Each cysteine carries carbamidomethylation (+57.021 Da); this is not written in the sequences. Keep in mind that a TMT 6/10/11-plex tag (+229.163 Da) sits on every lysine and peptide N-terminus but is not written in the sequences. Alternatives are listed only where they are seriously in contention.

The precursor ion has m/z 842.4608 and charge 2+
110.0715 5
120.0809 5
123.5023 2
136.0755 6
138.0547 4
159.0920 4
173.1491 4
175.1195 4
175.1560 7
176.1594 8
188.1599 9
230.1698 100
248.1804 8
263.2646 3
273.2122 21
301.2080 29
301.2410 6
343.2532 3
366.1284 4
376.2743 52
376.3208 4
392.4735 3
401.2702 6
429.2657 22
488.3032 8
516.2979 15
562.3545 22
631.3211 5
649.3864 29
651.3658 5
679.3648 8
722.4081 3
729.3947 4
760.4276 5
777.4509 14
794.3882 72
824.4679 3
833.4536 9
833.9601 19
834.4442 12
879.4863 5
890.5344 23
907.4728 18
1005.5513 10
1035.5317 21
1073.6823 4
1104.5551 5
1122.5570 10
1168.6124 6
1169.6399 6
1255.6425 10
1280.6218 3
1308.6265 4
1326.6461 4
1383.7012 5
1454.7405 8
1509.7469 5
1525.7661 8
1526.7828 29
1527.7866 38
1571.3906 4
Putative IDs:
- AQSYDIQSWK (high)
PTMs: only the fixed ones; Chemical formula: C71[13C]8H120N16[15N]2O22; Error: +2.2 ppm; Cleavages seen: 9 of 9; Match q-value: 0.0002; From protein: PH-interacting protein (PHIP, F1NXP9); Observed mass: 1682.907 Da
Interpreted peaks:
136.0755 imm(Y)
159.0920 imm(W)
230.1698 intact tag
273.2122 a1
301.2080 b1
366.1284 int SYD
376.2743 y1
401.2702 a2
429.2657 b2
488.3032 a3
516.2979 b3
562.3545 y2
649.3864 y3
651.3658 a4
679.3648 b4
760.4276 y4-NH3
777.4509 y4
794.3882 b5
833.4536 precursor-H2O(2+)
833.9601 precursor-NH3(2+)
890.5344 y5
907.4728 b6
1005.5513 y6
1035.5317 b7
1104.5551 b8-H2O
1122.5570 b8
1168.6124 y7
1255.6425 y8
1308.6265 b9
1383.7012 y9

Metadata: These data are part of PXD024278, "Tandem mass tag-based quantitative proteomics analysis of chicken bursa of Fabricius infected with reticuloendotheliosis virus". The sample under study is from Gallus gallus. Sample details: strain: specific-pathogen-free chicken; material: bursa of Fabricius; fraction: 5. Digestion of the proteins employed trypsin. Acquisition details: instrument Q Exactive Plus, fragmentation HCD.